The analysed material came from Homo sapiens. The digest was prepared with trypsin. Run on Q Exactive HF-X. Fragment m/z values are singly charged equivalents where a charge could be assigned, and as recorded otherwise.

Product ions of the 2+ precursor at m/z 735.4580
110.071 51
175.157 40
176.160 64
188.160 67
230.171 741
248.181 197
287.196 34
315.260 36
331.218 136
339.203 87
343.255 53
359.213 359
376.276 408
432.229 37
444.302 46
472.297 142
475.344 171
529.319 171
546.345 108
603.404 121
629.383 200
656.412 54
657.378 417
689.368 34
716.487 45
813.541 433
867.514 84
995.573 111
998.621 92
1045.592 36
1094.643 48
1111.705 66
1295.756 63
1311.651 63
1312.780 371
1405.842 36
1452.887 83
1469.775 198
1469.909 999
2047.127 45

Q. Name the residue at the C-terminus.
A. Lysine (K).

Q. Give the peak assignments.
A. 376.276: y1 +K(tmt) | 475.344: y2 +V | 603.404: y3 +Q | 716.487: y4 +L | 813.541: y5 +P | 998.621: y7 +GQ | 1111.705: y8 +L | 359.213: b1 +(tmt)-E | 472.297: b2 +L | 529.319: b3 +G | 657.378: b4 +Q | 867.514: b6 +PL | 995.573: b7 +Q | 1094.643: b8 +V | 331.218: a1 | 444.302: a2 | 629.383: a4 | 1469.909: p | 339.203: int(QPL) | 230.171: intact tag

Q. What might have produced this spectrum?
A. {"(tmt)-ELGQPLQVK(tmt)": "99%"}

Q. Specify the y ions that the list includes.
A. y1, y2, y3, y4, y5, y7 and y8.